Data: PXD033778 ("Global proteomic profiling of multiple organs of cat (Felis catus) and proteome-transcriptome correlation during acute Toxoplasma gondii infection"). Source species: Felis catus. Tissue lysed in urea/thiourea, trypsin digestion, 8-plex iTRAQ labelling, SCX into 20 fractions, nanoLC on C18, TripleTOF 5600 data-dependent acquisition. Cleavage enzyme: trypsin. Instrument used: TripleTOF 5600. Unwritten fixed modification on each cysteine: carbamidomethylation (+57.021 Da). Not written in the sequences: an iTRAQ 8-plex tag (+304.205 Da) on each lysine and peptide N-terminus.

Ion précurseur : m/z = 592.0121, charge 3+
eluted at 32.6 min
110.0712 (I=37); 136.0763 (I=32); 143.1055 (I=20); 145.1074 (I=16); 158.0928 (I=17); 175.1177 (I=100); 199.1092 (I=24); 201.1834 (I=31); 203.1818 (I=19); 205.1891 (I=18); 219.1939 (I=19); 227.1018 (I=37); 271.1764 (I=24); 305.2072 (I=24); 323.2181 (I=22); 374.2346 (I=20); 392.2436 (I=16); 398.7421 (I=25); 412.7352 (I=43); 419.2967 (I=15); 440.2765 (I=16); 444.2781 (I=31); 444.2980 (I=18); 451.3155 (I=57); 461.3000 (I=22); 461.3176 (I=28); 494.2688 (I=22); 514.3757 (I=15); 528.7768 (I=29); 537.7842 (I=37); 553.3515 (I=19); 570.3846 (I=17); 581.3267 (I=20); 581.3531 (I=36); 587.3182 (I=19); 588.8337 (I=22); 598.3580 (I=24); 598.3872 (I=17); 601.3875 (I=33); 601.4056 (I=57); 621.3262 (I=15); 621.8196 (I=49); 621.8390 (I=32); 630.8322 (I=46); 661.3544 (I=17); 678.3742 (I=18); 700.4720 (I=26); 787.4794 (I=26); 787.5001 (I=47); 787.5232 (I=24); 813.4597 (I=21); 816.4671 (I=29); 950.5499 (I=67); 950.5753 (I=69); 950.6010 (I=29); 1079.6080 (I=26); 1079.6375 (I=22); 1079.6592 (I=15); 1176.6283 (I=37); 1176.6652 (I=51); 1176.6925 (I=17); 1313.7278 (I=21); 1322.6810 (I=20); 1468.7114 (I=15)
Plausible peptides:
1. RHPEYSVSLLLR [firm, 99%]
Modified residues: only the fixed ones | Elemental formula: C73[13C]7H132N23[15N]O21 | Calculated mass: 1773.0204 Da | Explained intensity: 51% | Backbone bonds with an ion: 9 of 11 | Measured neutral mass: 1773.014 Da
Peak assignments: 110.0712 (imm. H), 136.0763 (imm. Y), 158.0928 (y1-NH3+), 175.1177 (y1+), 199.1092 (PE-CO internal), 227.1018 (PE internal), 271.1764 (y2-NH3+), 412.7352 (b4++), 461.3176 (b1+), 494.2688 (b5++), 514.3757 (y4+), 528.7768 (b6-H2O++), 537.7842 (b6++), 570.3846 (a2+), 581.3531 (b2-NH3+), 587.3182 (b7++), 588.8337 (y10++), 601.4056 (y5+), 621.8390 (b8-H2O++), 630.8322 (b8++), 678.3742 (b9-H2O++), 700.4720 (y6+), 787.5001 (y7+), 950.5753 (y8+), 1079.6080 (y9+), 1176.6652 (y10+), 1313.7278 (y11+)